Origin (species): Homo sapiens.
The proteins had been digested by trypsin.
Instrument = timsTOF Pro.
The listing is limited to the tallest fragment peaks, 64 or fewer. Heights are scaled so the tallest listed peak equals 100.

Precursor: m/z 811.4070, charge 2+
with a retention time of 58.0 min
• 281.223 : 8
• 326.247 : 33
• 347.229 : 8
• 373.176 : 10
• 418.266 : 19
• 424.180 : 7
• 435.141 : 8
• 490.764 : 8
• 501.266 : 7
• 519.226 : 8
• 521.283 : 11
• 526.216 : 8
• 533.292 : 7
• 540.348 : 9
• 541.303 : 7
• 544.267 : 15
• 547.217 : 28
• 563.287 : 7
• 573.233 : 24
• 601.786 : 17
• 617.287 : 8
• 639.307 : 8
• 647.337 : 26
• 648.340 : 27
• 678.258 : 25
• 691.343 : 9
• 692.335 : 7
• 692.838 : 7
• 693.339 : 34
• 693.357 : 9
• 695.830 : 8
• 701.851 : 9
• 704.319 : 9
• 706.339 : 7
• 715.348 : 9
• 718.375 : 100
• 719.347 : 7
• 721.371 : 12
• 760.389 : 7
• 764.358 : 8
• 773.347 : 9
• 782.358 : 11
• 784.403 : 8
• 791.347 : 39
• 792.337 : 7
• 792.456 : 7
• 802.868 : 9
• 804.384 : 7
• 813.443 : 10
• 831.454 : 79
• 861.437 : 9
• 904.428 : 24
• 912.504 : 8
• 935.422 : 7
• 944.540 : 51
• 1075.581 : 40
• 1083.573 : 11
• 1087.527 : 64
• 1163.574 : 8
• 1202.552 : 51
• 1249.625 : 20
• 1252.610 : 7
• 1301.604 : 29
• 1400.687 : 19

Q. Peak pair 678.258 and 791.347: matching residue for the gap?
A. Gap of 113.089 observed, consistent with residue mass 113.084 for leucine or isoleucine (L/I).

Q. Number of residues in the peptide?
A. Length: 15 residues.

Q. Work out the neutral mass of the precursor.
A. 1620.799 Da, i.e. (m/z − 1.00728) × 2.

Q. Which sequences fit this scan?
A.
#1 SGVEC(pam)MIIANDATVK, high, 99%

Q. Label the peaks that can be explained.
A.
718.38 y7
831.45 y8
944.54 y9
1075.58 y10
791.35 b7
547.22 b5
647.34 y6
678.26 b6
904.43 b8
1249.63 y11
418.27 y4
373.18 b4
813.44 y8-H2O
347.23 y3
519.23 a5
533.29 y5

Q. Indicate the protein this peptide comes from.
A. Methylcrotonoyl-CoA carboxylase beta chain, mitochondrial (MCCC2, Q9HCC0), residues 127 to 141.